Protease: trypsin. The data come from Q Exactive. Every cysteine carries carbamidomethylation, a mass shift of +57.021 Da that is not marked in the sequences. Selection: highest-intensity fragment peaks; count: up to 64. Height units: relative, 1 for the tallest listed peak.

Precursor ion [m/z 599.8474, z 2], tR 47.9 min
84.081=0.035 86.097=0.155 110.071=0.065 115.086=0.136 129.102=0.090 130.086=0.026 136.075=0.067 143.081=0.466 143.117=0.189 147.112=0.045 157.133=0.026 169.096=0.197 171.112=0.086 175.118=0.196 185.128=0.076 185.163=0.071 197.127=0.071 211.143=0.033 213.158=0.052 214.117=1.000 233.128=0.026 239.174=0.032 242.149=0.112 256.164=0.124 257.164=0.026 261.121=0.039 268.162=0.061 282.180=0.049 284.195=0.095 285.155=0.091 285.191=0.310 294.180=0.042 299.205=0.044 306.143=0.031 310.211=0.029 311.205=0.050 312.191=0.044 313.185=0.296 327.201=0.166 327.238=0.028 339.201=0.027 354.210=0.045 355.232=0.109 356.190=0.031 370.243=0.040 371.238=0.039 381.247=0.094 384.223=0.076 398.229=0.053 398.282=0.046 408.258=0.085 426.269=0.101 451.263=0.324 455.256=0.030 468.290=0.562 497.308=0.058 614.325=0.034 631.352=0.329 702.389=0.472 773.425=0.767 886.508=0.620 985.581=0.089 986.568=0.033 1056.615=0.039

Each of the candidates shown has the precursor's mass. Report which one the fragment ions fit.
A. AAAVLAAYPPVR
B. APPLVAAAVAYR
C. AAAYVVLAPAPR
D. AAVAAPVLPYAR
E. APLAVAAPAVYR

Select A (AAAVLAAYPPVR). Matched ions (b and y): 14 for A, 2 for B, 5 for C, 7 for D and 3 for E.

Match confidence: 99%
Fragment annotation:
* 175.118 = y1 +R
* 371.238 = y3 +PV
* 468.290 = y4 +P
* 631.352 = y5 +Y
* 702.389 = y6 +A
* 773.425 = y7 +A
* 886.508 = y8 +L
* 985.581 = y9 +V
* 1056.615 = y10 +A
* 143.081 = b2 +AA
* 214.117 = b3 +A
* 313.185 = b4 +V
* 426.269 = b5 +L
* 497.308 = b6 +A
* 354.210 = y3-17
* 451.263 = y4-17
* 614.325 = y5-17
* 408.258 = b5-18
* 115.086 = a2
* 285.191 = a4
* 143.117 = internal AV-28
* 157.133 = internal LA-28
* 171.112 = internal AV
* 185.128 = internal LA
* 185.163 = internal VL-28
* 197.127 = internal PV
* 213.158 = internal VL
* 233.128 = internal YP-28
* 242.149 = internal AAV
* 256.164 = internal LAA
* 261.121 = internal YP
* 284.195 = internal AVL
* 294.180 = internal PPV
* 306.143 = internal AAY
* 355.232 = internal AAVL
* 86.097 = L/I immonium
* 136.075 = Y immonium